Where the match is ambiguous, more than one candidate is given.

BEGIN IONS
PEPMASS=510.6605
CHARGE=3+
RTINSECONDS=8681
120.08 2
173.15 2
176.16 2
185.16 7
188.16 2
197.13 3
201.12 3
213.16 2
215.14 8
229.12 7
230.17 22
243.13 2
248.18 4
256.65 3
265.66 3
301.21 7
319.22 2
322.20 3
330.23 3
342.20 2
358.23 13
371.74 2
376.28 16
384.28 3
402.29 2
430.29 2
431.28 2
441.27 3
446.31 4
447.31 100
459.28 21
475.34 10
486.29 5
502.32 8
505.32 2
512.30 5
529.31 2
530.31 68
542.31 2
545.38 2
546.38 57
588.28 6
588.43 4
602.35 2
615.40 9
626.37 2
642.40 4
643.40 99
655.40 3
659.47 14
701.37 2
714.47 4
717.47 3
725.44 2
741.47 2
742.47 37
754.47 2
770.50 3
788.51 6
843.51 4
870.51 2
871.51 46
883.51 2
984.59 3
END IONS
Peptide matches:
#1 LK(tmt)AAEEIGIK(tmt), almost certain
Modifications: a TMT 6/10/11-plex tag on K2 and a TMT 6/10/11-plex tag on K10 | Matched intensity: 49% | Bond coverage: 6 of 9 | Protein match: C-1-tetrahydrofolate synthase, cytoplasmic (MTHFD1, P11586) | Residues: 57-66 | Neutral mass: 1528.960 Da | Stretches of unproven order: L1-K2, G8-I9
Matched peaks: 215.14 -> EI-CO internal; 230.17 -> whole tag; 243.13 -> EI internal; 330.23 -> y_4++; 371.74 -> b_5++; 376.28 -> y_1; 459.28 -> y_6++; 486.29 -> y_7-NH3++; 512.30 -> b_8-H2O++; 530.31 -> y_8++; 546.38 -> y_3; 659.47 -> y_4; 714.47 -> a_5; 725.44 -> b_5-NH3; 742.47 -> b_5; 770.50 -> y_5-H2O; 788.51 -> y_5; 843.51 -> a_6; 871.51 -> b_6; 984.59 -> b_7

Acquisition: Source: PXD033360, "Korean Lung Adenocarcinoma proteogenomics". Sample organism: Homo sapiens. The sample: material: lung tissue; clinical group: never-smoker lung adenocarcinoma without EGFR or ALK alteration; extract: tryptic peptides, high-pH reversed-phase fraction, global proteome; fraction: 6. The protein sample was treated with trypsin for digestion. Measured on Q Exactive (HCD).